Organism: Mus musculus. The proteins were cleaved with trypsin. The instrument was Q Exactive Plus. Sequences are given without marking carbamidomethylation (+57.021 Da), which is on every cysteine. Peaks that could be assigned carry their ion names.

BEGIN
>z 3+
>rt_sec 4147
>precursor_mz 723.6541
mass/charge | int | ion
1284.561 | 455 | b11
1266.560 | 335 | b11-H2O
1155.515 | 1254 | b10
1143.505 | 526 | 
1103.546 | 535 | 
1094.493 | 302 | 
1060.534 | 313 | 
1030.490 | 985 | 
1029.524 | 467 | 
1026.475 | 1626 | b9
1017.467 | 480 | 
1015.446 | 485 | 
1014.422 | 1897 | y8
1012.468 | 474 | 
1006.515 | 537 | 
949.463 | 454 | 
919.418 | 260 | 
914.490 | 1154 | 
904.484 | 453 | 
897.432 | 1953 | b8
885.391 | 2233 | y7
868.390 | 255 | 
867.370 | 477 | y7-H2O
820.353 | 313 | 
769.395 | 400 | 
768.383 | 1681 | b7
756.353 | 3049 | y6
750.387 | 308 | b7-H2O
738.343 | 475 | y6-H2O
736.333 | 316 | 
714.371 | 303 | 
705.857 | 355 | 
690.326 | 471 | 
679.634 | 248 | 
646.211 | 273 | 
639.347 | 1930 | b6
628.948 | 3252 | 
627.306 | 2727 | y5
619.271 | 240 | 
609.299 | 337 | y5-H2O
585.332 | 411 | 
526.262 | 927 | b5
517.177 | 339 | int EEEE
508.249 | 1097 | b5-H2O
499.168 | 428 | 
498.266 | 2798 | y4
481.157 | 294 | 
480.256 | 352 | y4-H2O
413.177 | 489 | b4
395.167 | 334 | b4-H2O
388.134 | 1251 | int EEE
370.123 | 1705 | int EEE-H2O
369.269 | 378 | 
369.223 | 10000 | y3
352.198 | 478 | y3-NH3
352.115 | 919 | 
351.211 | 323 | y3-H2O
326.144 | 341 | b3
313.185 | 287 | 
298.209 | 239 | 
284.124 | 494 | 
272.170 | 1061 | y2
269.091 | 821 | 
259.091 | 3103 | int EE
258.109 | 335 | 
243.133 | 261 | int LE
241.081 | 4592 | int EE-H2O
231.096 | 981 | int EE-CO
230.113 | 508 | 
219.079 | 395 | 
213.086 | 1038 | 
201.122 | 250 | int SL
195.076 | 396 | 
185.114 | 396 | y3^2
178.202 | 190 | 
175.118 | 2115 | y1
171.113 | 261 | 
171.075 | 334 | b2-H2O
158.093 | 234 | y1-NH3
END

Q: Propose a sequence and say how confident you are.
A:
* STHSLLEEEEEEEEEPPR | very strong